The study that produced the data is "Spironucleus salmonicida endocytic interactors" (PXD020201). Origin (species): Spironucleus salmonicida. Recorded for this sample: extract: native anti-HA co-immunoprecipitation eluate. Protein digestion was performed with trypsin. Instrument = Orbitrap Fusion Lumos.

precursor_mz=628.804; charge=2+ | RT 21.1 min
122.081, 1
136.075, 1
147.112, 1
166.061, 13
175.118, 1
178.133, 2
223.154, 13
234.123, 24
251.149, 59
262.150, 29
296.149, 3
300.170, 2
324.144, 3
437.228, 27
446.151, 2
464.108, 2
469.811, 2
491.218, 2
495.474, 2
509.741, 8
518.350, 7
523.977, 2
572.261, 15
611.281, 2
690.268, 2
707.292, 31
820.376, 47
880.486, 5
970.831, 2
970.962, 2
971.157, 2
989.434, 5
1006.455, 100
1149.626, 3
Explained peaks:
- y1+ +R, 175.118
- y2+ +S, 262.150
- y4+ +ND, 491.218
- y6+ +SE, 707.292
- y7+ +I, 820.376
- y8+ +W, 1006.455
- y9++ +H, 572.261
- b2+ +LH, 251.149
- b3+ +W, 437.228
- y6-NH3+, 690.268
- y8-NH3+, 989.434
- a2+, 223.154
- internal-HW-CO, 296.149
- internal-WI, 300.170
- internal-HW, 324.144
- internal-SEND, 446.151
Call: LHWISENDSR, high, 99%
Modified residues: none
Calculated monoisotopic mass: 1255.5945 Da
Cleavages seen: 7 of 9
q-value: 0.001
Precursor neutral mass: 1255.593 Da
Residues the ladder does not order: S5-E6, N7-D8